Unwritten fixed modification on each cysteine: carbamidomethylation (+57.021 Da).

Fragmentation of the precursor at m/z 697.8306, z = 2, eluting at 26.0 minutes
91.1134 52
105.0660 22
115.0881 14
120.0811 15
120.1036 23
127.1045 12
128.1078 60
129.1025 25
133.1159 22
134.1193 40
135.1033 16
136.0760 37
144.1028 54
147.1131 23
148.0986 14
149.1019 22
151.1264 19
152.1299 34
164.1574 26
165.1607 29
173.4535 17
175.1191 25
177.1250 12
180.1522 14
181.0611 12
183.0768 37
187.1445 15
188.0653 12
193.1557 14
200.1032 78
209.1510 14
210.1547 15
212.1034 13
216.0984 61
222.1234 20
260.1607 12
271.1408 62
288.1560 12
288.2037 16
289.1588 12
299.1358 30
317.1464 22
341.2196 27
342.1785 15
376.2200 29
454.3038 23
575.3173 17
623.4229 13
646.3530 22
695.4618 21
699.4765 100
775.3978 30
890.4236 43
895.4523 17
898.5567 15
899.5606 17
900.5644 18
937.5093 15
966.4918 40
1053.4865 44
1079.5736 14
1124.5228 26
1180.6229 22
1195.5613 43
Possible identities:
- AQAAYDEAASEIR | 0.99
PTMs: none; Molecular formula: C58H91N17O23; Theoretical neutral mass: 1393.6474 Da; Intensity explained: 29%; Bonds covered: 9 of 12; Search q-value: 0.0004; Precursor neutral mass: 1393.647 Da; Order not shown by the fragments: A1-Q2, A9-E11
Ion assignments:
200.1032  b2
271.1408  b3
1053.4865  y9
890.4236  y8
1195.5613  y11
136.0760  immonium Y
183.0768  b2-NH3
775.3978  y7
1124.5228  y10
175.1191  y1
646.3530  y6
575.3173  y5
288.2037  y2
342.1785  b4

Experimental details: Sample conditions: organism: mouse cecal microbiota; treatment: 100% U-13C glucose labelling; medium: deoxygenated M9 medium with 0.3 g/L sodium thioglycolate; setting: anaerobic incubation. Cleaved with trypsin. Run on Orbitrap Fusion Lumos, fragmented with HCD.